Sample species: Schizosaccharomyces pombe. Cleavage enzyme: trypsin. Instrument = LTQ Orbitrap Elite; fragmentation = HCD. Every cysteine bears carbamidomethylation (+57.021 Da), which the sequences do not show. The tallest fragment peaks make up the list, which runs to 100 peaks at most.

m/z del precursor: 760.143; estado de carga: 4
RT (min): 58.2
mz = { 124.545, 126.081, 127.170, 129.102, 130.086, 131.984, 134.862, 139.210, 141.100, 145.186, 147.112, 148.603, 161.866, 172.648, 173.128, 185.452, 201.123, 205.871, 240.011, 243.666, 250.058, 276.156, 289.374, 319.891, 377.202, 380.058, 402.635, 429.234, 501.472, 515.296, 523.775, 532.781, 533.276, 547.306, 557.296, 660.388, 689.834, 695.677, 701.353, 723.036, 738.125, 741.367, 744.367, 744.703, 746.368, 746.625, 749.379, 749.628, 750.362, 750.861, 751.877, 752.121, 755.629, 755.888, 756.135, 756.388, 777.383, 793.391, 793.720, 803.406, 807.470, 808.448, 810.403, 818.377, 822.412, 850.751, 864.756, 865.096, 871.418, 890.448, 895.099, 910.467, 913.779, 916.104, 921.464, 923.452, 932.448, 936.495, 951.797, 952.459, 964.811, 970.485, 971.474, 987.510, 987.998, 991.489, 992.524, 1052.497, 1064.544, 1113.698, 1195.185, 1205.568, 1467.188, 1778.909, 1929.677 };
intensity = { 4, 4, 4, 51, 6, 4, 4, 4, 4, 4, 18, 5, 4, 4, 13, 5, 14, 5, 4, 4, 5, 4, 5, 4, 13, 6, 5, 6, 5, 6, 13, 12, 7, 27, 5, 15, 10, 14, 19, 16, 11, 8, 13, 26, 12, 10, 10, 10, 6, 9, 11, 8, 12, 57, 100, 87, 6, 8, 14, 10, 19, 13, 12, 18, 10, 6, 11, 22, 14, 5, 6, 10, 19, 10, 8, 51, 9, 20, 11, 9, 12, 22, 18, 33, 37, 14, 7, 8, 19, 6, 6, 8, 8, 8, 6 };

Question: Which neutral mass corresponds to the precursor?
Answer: Mass (neutral) 3036.543 Da, computed as (m/z − 1.00728) × 4.

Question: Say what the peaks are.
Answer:
y1-H2O	129.102
y1-NH3	130.086
b3-H2O(2+)	141.100
y1	147.112
y2	276.156
y3	377.202
y9-H2O(2+)	523.775
y9(2+)	532.781
y5	547.306
y6	660.388
b11(2+)	689.834
b17(3+)	701.353
y18(3+)	723.036
b18(3+)	744.367
b18(3+) M+1	744.703
precursor-H2O(4+)	755.629
precursor-NH3(4+)	755.888
precursor-NH3(4+) M+1	756.135
precursor-NH3(4+) M+2	756.388
b19(3+)	793.391
b19(3+) M+1	793.720
y7	807.470
y20(3+)	810.403
b13(2+)	818.377
y21(3+)	864.756
y21(3+) M+1	865.096
b7	871.418
y22(3+)	913.779
b23(3+)	921.464
b15(2+)	923.452
y8	936.495
y24(3+)	970.485
b16(2+)	987.510
y9	1064.544
b10-NH3	1205.568

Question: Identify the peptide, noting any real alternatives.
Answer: KGLFYFDSTYRPCPLKQEFIGITEK
Match confidence: 0.99
Other possibilities: nothing close